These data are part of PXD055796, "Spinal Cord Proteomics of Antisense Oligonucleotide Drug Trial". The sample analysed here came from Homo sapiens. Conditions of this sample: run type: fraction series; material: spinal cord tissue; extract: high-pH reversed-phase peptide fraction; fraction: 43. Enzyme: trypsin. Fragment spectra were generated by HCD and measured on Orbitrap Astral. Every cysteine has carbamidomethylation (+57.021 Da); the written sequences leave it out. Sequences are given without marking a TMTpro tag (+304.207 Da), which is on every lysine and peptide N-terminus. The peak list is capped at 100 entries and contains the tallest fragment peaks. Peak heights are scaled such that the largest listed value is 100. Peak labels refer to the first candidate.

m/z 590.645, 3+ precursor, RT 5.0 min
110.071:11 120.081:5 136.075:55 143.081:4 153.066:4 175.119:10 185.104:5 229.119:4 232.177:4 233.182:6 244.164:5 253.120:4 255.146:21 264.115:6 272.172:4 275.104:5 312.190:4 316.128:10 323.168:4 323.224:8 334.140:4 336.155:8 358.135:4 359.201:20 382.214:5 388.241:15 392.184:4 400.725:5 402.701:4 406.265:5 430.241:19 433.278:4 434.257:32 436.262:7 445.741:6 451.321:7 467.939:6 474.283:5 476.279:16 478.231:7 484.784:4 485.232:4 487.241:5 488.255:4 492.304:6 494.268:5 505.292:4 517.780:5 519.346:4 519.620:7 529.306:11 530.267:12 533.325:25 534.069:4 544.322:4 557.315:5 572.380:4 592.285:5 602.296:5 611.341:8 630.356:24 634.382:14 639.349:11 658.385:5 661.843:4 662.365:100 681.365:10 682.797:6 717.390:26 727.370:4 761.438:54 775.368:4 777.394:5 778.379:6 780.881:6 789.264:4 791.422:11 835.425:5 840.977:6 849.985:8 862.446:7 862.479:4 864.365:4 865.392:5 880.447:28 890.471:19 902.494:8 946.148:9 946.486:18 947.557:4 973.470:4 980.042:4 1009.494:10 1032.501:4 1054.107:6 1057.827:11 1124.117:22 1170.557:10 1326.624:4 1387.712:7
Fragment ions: 175.12: y(1), 272.17: y(2), 359.20: y(3), 430.24: y(4), 529.31: y(5), 630.36: y(6), 717.39: y(7), 880.45: y(8), 1009.49: y(9), 434.26: b(1), 533.33: b(2), 662.37: b(3), 761.44: b(4), 890.47: b(5), 255.15: y(2)-NH3, 862.45: y(8)-H2O, 406.27: a(1), 634.38: a(3), 862.48: a(5), 229.12: internal-VE, 392.18: internal-VEY, 136.08: immonium Y
Plausible peptides:
* EVEVEYSTVASPR - 99%
PTMs: only the fixed ones; Cleavages seen: 12 of 12; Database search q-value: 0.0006; Protein match: CMRF35-like molecule 8 (CD300A, Q9UGN4); Measured neutral mass: 1768.913 Da